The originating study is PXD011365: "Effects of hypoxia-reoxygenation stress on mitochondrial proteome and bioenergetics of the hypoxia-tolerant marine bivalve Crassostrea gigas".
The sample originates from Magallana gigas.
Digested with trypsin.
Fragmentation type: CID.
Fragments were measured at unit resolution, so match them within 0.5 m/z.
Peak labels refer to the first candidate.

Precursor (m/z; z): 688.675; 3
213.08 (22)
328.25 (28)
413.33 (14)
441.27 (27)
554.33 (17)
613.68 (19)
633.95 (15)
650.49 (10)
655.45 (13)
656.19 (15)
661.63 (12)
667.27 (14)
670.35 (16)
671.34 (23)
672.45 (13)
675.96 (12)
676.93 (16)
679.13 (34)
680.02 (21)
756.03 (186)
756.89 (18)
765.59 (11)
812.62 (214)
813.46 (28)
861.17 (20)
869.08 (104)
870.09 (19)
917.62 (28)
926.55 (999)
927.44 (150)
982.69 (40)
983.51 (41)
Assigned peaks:
| m/z | ion |
|---|---|
| 812.62 | y13++ |
| 869.08 | y14++ +L |
| 926.55 | y15++ +D |
| 213.08 | b2 +VL |
| 328.25 | b3 +D |
| 441.27 | b4 +L |
| 917.62 | y15-H2O++ |
| 756.03 | y12++ or b13-H2O++ |
Putative peptide: VLDLIDEC(+57.02)HGFDNYILK
Confidence in the match: confident
Modifications: carbamidomethylation on C8 | Formula: C93H142N22O29S | Theoretical neutral mass: 2063.0034 Da | Explained intensity: 73% | Cleavages seen: 3 of 16 | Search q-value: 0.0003 | Measured neutral mass: 2063.003 Da | Residues the ladder does not order: V1-L2, I5-K17